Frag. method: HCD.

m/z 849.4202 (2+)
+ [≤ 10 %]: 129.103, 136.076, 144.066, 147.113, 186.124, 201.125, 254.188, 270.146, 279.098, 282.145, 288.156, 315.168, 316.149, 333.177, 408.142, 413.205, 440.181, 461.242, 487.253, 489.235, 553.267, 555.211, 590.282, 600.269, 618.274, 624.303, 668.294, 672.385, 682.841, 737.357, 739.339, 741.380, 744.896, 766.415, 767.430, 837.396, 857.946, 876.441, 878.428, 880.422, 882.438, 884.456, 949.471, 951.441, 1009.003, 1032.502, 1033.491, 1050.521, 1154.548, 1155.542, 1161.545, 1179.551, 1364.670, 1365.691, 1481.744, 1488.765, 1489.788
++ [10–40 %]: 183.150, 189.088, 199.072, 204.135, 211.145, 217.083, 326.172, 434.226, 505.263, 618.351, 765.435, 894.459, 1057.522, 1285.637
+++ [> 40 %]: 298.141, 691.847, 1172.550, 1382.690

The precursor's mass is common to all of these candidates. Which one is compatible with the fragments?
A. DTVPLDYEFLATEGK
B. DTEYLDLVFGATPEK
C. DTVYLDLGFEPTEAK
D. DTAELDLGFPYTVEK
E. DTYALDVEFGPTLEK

The answer is A, DTVPLDYEFLATEGK.

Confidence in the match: 99%
Marked peaks:
147.113 → y1
204.135 → y2
333.177 → y3
434.226 → y4
505.263 → y5
618.351 → y6
894.459 → y8
1057.522 → y9
1172.550 → y10
1285.637 → y11
1382.690 → y12
691.847 → y12^2+
1481.744 → y13
741.380 → y13^2+
217.083 → b2
316.149 → b3
413.205 → b4
129.103 → y1-H2O
186.124 → y2-H2O
315.168 → y3-H2O
487.253 → y5-H2O
876.441 → y8-H2O
1154.548 → y10-H2O
1364.670 → y12-H2O
682.841 → y12-H2O^2+
199.072 → b2-H2O
298.141 → b3-H2O
189.088 → a2
288.156 → a3
183.150 → int. PL-CO
201.125 → int. TV
211.145 → int. PL
279.098 → int. DY
326.172 → int. PLD
408.142 → int. DYE
440.181 → int. YEF
461.242 → int. EFLA
489.235 → int. PLDY
553.267 → int. YEFL
555.211 → int. DYEF
136.076 → Y immonium
1155.542 → y10-H2O isotope